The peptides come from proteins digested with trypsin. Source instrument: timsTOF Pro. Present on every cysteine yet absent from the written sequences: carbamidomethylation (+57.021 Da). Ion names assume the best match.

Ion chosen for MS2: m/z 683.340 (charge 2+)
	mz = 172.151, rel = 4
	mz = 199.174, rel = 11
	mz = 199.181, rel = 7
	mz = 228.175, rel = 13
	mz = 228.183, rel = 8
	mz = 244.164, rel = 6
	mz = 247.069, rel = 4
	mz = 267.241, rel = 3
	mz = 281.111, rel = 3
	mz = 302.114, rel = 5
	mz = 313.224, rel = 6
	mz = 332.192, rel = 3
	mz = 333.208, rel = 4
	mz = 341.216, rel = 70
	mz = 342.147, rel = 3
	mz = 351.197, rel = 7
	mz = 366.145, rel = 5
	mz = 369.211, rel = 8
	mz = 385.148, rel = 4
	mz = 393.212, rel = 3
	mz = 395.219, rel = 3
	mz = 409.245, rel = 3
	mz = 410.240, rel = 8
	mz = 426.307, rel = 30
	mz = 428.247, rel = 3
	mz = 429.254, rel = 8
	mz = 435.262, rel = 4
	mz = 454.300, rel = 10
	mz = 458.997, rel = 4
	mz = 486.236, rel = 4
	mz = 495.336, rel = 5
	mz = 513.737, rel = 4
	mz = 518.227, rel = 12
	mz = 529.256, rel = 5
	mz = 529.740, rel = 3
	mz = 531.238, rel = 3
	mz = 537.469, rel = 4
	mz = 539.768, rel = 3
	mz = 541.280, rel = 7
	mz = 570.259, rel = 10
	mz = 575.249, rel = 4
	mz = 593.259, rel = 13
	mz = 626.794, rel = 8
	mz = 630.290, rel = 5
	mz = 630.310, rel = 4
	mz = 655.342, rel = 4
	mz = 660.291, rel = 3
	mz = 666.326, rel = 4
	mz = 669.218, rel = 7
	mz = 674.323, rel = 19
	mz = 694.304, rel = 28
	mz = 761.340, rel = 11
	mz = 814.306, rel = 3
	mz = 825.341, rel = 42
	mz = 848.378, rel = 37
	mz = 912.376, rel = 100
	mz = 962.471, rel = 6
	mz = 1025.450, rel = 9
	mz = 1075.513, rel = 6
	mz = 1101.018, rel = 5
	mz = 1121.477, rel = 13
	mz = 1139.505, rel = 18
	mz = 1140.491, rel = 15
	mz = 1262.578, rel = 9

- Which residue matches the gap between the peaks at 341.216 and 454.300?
  The residue matching the gap of 113.084 is leucine or isoleucine (L/I), residue mass 113.084.

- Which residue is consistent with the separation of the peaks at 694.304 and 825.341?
  With a residue mass of 131.040, methionine (M) matches the gap of 131.037.

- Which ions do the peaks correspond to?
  {"y2 +PK": 244.164, "y5 +M(ox)DS": 593.259, "y6 +T": 694.304, "y7 +M": 825.341, "y8 +S": 912.376, "y9 +I": 1025.450, "y10 +N": 1139.505, "y10++": 570.259, "y11++ +L": 626.794, "b3 +LLN": 341.216, "b4 +I": 454.300, "y5-CH4SO": 529.256, "y5-H2O": 575.249, "y6-CH4SO": 630.310, "y7-CH4SO": 761.340, "y8-CH4SO": 848.378, "b6-NH3": 655.342, "a2": 199.181, "a3": 313.224, "a4": 426.307, "internal LNIS": 428.247}

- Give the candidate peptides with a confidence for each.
  - LLNISMTM(ox)DSPK, probability 0.99

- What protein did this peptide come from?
  Intermembrane lipid transfer protein VPS13 (VPS13, Q07878), residues 1497 to 1508.